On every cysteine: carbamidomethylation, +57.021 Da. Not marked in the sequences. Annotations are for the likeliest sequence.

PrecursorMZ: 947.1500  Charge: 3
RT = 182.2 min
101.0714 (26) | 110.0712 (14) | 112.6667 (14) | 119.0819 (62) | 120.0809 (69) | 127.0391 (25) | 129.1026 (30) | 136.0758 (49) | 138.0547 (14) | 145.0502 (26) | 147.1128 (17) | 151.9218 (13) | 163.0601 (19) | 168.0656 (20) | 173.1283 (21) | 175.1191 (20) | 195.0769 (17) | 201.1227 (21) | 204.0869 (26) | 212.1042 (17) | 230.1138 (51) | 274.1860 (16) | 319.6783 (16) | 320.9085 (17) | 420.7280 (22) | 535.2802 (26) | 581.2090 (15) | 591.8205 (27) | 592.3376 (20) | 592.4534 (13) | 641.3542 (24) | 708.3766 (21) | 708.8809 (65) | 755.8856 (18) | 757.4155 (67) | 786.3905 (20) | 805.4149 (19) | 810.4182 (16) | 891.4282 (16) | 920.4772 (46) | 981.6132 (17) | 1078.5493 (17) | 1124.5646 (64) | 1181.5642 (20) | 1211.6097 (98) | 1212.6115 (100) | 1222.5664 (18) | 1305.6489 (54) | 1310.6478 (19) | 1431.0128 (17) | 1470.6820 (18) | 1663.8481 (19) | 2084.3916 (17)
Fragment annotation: 175.1191 y1, 274.1860 y2, 757.4155 y7, 920.4772 y8, 1124.5646 y10, 1211.6097 y11, 1310.6478 y12, 230.1138 b2, 535.2802 b9 2+, 591.8205 b10 2+, 641.3542 b11 2+, 212.1042 b2-H2O, 755.8856 b13-H2O 2+, 805.4149 b14-H2O 2+, 173.1283 int(SI-CO), 201.1227 int(SI), 101.0714 Q immonium, 110.0712 H immonium, 120.0809 F immonium, 136.0758 Y immonium, 1212.6115 y11 M+1
Match: TQPLQHHNLLVCSVSGFYPGSIEVR as its M+1 isotope
Probability: 90%
Close rivals: none close
Formula: C126H196N36O37S
Calculated monoisotopic mass: 2837.4283 Da
Cleavages seen: 11 of 24
Measured neutral mass: 2838.428 Da (M+1 peak)
Residues the ladder does not order: T1-Q2, P3-L9, C12-S13, G16-F17, P19-E23

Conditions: The sample was taken from Homo sapiens. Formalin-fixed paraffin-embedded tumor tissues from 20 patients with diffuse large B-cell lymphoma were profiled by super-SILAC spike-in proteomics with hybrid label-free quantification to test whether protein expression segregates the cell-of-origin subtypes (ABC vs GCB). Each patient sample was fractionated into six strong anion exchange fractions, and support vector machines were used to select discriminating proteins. Experimental condition: material: formalin-fixed paraffin-embedded tumor tissue; clinical group: diffuse large B-cell lymphoma; mixed: patient tumor and super-SILAC cell line standard; extract: tryptic peptides, strong anion exchange fractionation. The proteins had been digested by trypsin. Fragmentation type: HCD.